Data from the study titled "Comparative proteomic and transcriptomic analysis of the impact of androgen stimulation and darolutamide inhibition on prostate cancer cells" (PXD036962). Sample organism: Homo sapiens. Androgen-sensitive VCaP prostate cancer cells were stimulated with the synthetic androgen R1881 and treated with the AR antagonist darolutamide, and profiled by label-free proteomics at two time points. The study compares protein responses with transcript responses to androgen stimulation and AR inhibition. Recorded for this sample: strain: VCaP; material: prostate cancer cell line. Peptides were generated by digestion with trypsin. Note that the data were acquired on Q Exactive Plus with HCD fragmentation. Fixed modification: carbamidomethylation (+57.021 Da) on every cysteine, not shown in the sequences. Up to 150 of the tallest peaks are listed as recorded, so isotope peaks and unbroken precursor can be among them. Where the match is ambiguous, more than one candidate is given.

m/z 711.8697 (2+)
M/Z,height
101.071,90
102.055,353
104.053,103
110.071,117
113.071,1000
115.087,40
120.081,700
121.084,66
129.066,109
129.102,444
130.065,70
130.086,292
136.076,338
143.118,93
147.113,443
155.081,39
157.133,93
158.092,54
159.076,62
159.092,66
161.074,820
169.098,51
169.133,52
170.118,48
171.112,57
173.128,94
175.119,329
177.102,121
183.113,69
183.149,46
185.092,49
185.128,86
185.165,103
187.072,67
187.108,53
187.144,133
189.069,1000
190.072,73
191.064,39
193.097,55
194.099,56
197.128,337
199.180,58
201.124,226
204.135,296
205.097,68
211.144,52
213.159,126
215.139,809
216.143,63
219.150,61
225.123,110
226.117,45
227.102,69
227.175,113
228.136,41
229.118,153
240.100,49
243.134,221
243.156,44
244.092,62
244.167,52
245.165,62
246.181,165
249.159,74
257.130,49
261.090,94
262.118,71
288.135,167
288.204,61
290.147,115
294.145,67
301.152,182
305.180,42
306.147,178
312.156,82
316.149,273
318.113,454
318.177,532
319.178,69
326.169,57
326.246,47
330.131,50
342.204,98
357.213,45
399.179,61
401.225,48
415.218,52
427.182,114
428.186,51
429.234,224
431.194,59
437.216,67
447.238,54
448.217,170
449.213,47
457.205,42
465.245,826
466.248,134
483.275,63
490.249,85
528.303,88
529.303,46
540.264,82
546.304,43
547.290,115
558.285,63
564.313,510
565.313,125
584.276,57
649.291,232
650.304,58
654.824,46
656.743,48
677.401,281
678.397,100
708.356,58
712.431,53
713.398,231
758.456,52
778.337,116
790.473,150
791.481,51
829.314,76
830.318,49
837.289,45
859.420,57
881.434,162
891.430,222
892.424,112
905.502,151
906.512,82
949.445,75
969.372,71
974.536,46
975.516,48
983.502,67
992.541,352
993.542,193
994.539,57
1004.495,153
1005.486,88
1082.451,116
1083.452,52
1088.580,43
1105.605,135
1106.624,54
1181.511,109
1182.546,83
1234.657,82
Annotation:
* 102.06 = E immonium
* 104.05 = M immonium
* 120.08 = F immonium
* 121.08 = F immonium M+1
* 129.10 = y1-18
* 130.09 = y1-17
* 147.11 = y1
* 161.07 = a2
* 173.13 = internal LS-28
* 183.11 = internal LS-18
* 185.17 = internal IV-28
* 187.11 = y2-17
* 189.07 = b2
* 190.07 = b2 M+1
* 199.18 = internal LI-28
* 201.12 = internal LS
* 204.14 = y2
* 213.16 = internal IV
* 215.14 = internal EL-28
* 216.14 = internal EL-28 M+1
* 225.12 = internal EL-18
* 227.18 = internal LI
* 229.12 = internal DL
* 243.13 = internal EL
* 261.09 = internal ME
* 262.12 = internal FN
* 301.15 = y3-17
* 316.15 = internal LSD
* 318.11 = b3
* 318.18 = y3
* 319.18 = y3 M+1
* 342.20 = internal DLI
* 429.23 = internal LSDL
* 431.19 = b4
* 447.24 = y4-18
* 448.22 = y4-17
* 465.25 = y4
* 466.25 = y4 M+1
* 547.29 = y5-17
* 564.31 = y5
* 565.31 = y5 M+1
* 677.40 = y6
* 790.47 = y7
* 791.48 = y7 M+1
* 859.42 = b8
* 905.50 = y8
* 906.51 = y8 M+1
* 974.54 = y9-18
* 975.52 = y9-17
* 992.54 = y9
* 993.54 = y9 M+1
* 994.54 = y9 M+2
* 1234.66 = y11
Interpretation: GMELSDLIVFNGK, probability 99%
PTMs: none
Elemental formula: C63H103N15O20S
Calculated monoisotopic mass: 1421.7225 Da
Error: +1.7 ppm
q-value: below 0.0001
Protein match: Soluble calcium-activated nucleotidase 1 (CANT1, Q8WVQ1)
Organism: Homo sapiens
Residues whose order the peaks leave open: G1-M2